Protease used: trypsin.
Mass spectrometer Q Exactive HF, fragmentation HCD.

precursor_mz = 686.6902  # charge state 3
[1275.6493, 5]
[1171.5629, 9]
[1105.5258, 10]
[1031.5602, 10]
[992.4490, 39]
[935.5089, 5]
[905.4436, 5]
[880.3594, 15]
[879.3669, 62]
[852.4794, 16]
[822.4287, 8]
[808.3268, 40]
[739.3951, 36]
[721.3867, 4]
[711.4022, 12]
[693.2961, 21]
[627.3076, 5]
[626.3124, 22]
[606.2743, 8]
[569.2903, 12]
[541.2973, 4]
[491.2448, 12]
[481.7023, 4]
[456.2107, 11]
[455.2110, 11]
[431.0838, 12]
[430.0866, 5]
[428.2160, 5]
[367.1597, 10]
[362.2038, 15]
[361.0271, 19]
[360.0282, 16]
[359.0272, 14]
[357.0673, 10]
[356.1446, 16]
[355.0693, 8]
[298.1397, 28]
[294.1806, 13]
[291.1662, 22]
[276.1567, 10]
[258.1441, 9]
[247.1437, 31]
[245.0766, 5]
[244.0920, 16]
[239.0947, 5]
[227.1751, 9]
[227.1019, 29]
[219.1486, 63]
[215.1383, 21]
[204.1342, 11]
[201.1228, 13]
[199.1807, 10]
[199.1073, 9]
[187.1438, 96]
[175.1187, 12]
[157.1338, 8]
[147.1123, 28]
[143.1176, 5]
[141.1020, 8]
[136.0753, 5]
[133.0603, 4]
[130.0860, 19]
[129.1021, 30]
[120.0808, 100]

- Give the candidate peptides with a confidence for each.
  TIPEASALGLILADSDEASGK (near certain)

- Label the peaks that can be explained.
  {"a2": 187.1438, "y9": 879.3669, "y8": 808.3268, "y10": 992.4490, "y1-H2O": 129.1021, "y1": 147.1123, "internal PEA": 298.1397, "y3": 291.1662, "b2": 215.1383, "y7": 693.2961, "y1-NH3": 130.0860, "y4": 362.2038, "b3-H2O": 294.1806, "y5": 491.2448, "internal PEASAL": 569.2903, "internal PEASA": 456.2107, "y2": 204.1342, "y11": 1105.5258, "y6": 606.2743, "b9-H2O": 822.4287, "y13": 1275.6493, "b10-H2O": 935.5089, "y15-H2O^2+": 721.3867}

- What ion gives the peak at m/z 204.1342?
  That's y2 at m/z 204.1342, in other words the last 2 residues (GK), charge 1+.

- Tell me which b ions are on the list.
  b2.

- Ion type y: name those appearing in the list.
  y1, y2, y3, y4, y5, y6, y7, y8, y9, y10, y11 and y13.

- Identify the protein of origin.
  PAN2-PAN3 deadenylation complex catalytic subunit Pan2 (Pan2, Q8BGF7), residues 585 to 605.